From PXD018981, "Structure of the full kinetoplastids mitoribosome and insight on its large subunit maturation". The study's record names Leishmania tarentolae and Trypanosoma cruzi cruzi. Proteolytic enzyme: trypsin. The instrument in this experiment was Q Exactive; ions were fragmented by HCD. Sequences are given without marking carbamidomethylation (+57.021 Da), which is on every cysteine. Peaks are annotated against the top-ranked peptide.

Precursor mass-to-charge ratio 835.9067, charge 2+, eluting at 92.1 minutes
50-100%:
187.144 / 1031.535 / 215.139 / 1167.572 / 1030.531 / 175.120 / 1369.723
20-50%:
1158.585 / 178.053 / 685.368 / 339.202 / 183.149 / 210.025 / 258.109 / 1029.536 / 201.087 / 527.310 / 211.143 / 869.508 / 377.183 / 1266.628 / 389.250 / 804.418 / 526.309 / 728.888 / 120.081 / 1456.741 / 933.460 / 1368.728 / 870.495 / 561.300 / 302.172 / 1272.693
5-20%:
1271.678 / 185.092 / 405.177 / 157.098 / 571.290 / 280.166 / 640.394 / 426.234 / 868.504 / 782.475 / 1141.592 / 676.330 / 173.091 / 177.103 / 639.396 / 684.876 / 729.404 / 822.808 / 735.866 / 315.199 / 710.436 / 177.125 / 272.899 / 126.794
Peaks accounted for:
120.081	immonium F
173.091	a2
175.120	y1
201.087	b2
258.109	b3
377.183	a4
405.177	b4
561.300	y5
676.330	y6
735.866	y13 2+
804.418	y7
933.460	y8
1167.572	y10
1266.628	y11
Proposed sequence: AEGFVSFEKDAVTDR, 99%
Modified residues: none
Calculated mass: 1669.7948 Da
Matched intensity: 25%
Cleavages seen: 9 of 14
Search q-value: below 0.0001
From protein: Uncharacterized protein (LtaPh_3001100, A0A640KMV1)
Position in protein: 105-119
Precursor neutral mass: 1669.799 Da
Residues whose order the peaks leave open: A1-E2, S6-F7, A11-D14
Looks chimeric with: TLSPLQCSAALHTLR [z=2] - b2 215.139, b3 302.172, y3 389.250, y4 526.309, y5 639.396, y6 710.436, y8 868.504